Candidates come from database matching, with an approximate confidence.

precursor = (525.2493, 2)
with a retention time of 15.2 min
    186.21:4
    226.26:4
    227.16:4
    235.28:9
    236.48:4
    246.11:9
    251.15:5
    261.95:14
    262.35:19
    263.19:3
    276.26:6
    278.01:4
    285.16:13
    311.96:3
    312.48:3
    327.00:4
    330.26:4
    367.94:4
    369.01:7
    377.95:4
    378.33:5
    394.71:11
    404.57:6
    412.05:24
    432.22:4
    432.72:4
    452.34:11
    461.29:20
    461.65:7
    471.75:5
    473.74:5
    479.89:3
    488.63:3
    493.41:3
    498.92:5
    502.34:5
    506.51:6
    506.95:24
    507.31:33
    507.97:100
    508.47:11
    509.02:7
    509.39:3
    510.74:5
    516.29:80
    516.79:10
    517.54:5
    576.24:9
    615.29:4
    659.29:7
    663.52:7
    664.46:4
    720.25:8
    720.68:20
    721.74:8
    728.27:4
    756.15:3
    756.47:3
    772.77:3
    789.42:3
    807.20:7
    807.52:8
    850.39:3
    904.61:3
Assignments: {"276.26": "y2 +EK", "432.22": "y4 +GV", "576.24": "y6 +GS", "663.52": "y7 +S", "720.68": "y8 +G", "807.52": "y9 +S", "461.29": "y11++ +GG", "186.21": "b3 +GAG", "330.26": "b5 +GS", "502.34": "y5-NH3", "789.42": "y9-H2O", "904.61": "y11-NH3", "756.47": "b11-H2O", "516.29": "precursor-H2O++", "664.46": "y7 M+1", "721.74": "y8 M+1"}
Potential peptides:
- GAGGSGSGSGVEK [0.99]
Monoisotopic mass: 1048.4785 Da
Cleavages seen: 8 of 12

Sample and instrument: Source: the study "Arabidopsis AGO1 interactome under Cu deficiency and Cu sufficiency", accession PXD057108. Derived from Arabidopsis thaliana. The study searches for proteins interacting with ARGONAUTE 1 (AGO1) in Arabidopsis seedlings grown under copper deficiency or copper sufficiency. Twin-Strep-tagged AGO1 complexes from independent transgenic lines were affinity purified and identified by tandem MS, with a TST-GFP line as a control for nonspecific binding. Sample conditions: strain: Col-0; material: seedlings; time: 12 days growth; extract: Strep-Tactin affinity purification of TST-AGO1 complexes. Protein digestion was performed with trypsin. The instrument was Orbitrap Fusion, and the fragmentation method was CID. The fragment scans are low resolution (about ±0.5 m/z).